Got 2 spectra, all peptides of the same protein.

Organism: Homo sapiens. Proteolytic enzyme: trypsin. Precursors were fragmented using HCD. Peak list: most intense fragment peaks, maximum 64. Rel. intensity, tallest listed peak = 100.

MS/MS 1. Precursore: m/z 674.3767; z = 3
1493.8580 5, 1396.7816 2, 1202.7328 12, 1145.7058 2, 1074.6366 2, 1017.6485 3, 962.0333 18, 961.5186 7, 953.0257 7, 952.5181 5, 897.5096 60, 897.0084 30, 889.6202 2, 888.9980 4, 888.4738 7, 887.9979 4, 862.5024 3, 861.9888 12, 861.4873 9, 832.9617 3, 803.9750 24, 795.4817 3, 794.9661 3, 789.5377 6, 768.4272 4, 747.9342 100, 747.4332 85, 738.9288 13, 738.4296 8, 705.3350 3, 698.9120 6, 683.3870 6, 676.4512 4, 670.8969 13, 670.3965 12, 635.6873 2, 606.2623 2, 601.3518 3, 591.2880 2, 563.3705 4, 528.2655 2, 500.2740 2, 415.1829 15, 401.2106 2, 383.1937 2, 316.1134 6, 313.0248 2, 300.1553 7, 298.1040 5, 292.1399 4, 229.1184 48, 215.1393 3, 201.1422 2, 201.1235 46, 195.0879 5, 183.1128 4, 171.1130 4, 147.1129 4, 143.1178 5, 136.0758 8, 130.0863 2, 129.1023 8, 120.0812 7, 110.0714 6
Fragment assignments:
| m/z | ion |
|---|---|
| 147.11 | y1 +K |
| 563.37 | y4 +RLF |
| 676.45 | y5 +I |
| 789.54 | y6 +L |
| 1017.65 | y8 +EV |
| 1145.71 | y9 +Q |
| 1202.73 | y10 +G |
| 670.40 | y11^2 +H |
| 698.91 | y12^2 +G |
| 1493.86 | y13 +P |
| 747.43 | y13^2 |
| 803.98 | y14^2 +I |
| 861.49 | y15^2 +D |
| 897.01 | y16^2 +A |
| 229.12 | b2 +VE |
| 300.16 | b3 +A |
| 415.18 | b4 +D |
| 528.27 | b5 +I |
| 129.10 | y1-H2O |
| 130.09 | y1-NH3 |
| 738.43 | y13-H2O^2 |
| 794.97 | y14-H2O^2 |
| 888.00 | y16-H2O^2 |
| 952.52 | y17-H2O^2 |
| 201.12 | a2 |
| 500.27 | a5 |
| 195.09 | int(GH) |
| 292.14 | int(PGH) |
| 298.10 | int(EAD-H2O) |
| 316.11 | int(EAD) |
| 383.19 | int(DIPG) |
| 606.26 | int(PGHGQE) |
| 110.07 | imm. H |
| 120.08 | imm. F |
| 670.90 | y11^2 iso1 |
| 738.93 | y13-H2O^2 iso1 |
| 747.93 | y13^2 iso1 |
| 861.99 | y15^2 iso1 |
| 897.51 | y16^2 iso1 |
| 953.03 | y17-H2O^2 iso1 |
Likeliest peptide: VEADIPGHGQEVLIRLFK [firm]

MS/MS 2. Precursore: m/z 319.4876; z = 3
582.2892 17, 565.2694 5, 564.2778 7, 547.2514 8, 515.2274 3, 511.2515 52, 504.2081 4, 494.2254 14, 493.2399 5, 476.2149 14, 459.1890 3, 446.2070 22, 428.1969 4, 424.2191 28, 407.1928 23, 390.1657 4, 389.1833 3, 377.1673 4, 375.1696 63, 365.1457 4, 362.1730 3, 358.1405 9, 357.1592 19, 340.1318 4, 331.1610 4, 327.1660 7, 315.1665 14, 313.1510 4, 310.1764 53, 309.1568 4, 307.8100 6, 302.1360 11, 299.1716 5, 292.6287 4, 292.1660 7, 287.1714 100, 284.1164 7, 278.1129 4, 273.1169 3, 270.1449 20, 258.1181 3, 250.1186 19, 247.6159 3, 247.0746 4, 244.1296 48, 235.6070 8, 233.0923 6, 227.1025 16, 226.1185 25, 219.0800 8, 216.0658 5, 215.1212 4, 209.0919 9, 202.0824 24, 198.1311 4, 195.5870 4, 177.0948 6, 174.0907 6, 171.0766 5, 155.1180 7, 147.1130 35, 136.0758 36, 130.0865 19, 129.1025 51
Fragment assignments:
| m/z | ion |
|---|---|
| 147.11 | y1 +K |
| 310.18 | y2 +Y |
| 424.22 | y3 +N |
| 511.25 | y4 +S |
| 582.29 | y5 +A |
| 244.13 | b2 +KD |
| 375.17 | b3 +M |
| 446.21 | b4 +A |
| 129.10 | y1-H2O |
| 130.09 | y1-NH3 |
| 292.17 | y2-H2O |
| 407.19 | y3-NH3 |
| 493.24 | y4-H2O |
| 494.23 | y4-NH3 |
| 247.62 | y4-NH3^2 |
| 564.28 | y5-H2O |
| 226.12 | b2-H2O |
| 227.10 | b2-NH3 |
| 357.16 | b3-H2O |
| 358.14 | b3-NH3 |
| 428.20 | b4-H2O |
| 515.23 | b5-H2O |
| 258.12 | b5-H2O^2 |
| 202.08 | int(SN) |
| 219.08 | int(DM-CO) |
| 247.07 | int(DM) |
| 250.12 | int(NY-CO) |
| 278.11 | int(NY) |
| 365.15 | int(SNY) |
| 136.08 | imm. Y |
Likeliest peptide: KDMASNYK [firm]

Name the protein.
Myoglobin (MB, P02144).

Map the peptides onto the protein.
VEADIPGHGQEVLIRLFK (18-35), KDMASNYK (141-148).

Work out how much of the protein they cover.
Residues covered: 26; residues in the protein: 154; coverage: 17%.